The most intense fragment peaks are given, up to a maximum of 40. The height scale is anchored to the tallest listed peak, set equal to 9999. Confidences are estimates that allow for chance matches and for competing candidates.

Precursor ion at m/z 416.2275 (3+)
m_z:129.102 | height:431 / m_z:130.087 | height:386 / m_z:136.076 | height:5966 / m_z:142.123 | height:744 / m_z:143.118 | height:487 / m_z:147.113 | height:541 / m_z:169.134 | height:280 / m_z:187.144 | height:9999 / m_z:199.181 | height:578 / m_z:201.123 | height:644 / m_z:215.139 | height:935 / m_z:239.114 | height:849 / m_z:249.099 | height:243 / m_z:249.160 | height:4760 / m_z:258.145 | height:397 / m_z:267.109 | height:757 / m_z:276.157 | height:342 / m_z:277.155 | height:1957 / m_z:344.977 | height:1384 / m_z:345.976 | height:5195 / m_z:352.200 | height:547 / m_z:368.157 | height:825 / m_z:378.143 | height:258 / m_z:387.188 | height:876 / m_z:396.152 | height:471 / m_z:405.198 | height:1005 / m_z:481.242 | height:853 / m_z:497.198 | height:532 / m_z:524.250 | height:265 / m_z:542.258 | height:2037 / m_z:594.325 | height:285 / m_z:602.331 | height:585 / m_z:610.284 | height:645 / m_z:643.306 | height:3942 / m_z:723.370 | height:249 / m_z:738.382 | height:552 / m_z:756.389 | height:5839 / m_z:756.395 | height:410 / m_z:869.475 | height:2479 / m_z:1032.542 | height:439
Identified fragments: 129.102 y1-H2O, 130.087 y1-NH3, 136.076 imm Y, 147.113 y1, 187.144 a2, 215.139 b2, 239.114 internal TH, 249.099 internal HE-H2O, 249.160 internal IY-CO, 258.145 y2-H2O, 267.109 internal HE, 276.157 y2, 277.155 internal IY, 352.200 internal ITH, 368.157 internal THE, 378.143 internal HEE-H2O, 387.188 y3-H2O, 396.152 internal HEE, 405.198 y3, 481.242 internal ITHE, 497.198 internal THEE, 524.250 y4-H2O, 542.258 y4, 643.306 y5, 738.382 y6-H2O, 756.389 y6, 869.475 y7, 1032.542 y8
Sequence: TIYLITHEEK
Est. probability: 0.99
Formula: C57H91N13O18; Theoretical neutral mass: 1245.6605 Da; Intensity explained: 81%; Cleavages seen: 8 of 9

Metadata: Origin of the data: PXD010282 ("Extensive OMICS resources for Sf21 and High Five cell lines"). Organisms in this study: Spodoptera frugiperda and Trichoplusia ni. Sample details: strain: High Five; material: cells; extract: tryptic peptides, high pH reversed-phase prefractionated; method: MaxQuant Andromeda peak list, HCD FTMS. The enzyme used for digestion was trypsin. The software merged each recognised isotope cluster into one peak at charge 1.